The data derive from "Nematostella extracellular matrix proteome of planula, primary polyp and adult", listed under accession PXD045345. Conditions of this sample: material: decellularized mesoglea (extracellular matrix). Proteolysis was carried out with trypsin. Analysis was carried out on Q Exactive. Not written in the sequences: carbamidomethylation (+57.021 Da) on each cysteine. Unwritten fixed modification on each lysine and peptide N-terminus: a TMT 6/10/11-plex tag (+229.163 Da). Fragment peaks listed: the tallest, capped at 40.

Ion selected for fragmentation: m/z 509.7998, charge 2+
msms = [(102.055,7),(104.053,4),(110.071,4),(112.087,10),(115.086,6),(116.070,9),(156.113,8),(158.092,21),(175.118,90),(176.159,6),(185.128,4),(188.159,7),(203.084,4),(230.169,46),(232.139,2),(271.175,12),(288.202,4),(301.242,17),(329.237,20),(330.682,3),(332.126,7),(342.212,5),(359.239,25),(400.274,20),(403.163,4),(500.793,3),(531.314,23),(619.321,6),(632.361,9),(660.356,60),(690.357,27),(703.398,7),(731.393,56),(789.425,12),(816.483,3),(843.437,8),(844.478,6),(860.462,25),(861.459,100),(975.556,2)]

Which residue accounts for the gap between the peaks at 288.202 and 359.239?
Gap 71.037: alanine (A), residue mass 71.037.

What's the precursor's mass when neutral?
It is 1017.585 Da, since (m/z − 1.00728) × 2 gives that value.

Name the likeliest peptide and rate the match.
VAMEALR
Assignment confidence: very strong, 99%
Lower-ranked matches: none close

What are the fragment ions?
imm E (102.055) | imm M (104.053) | imm R-NH3 (112.087) | y1-NH3 (158.092) | y1 (175.118) | AL internal (185.128) | AM internal (203.084) | cleaved tag (230.169) | y2-NH3 (271.175) | y2 (288.202) | a1 (301.242) | b1 (329.237) | AME internal (332.126) | y3-NH3 (342.212) | y3 (359.239) | b2 (400.274) | AMEA internal (403.163) | parent-H2O²⁺ (500.793) | b3 (531.314) | y5 (619.321) | a4 (632.361) | b4 (660.356) | y6 (690.357) | a5 (703.398) | b5 (731.393) | a6 (816.483) | b6 (844.478)

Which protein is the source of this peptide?
Ornithine aminotransferase (NEMVEDRAFT_v1g159041, A7RIC3), residues 323 to 329.

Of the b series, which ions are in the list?
b1, b2, b3, b4, b5 and b6.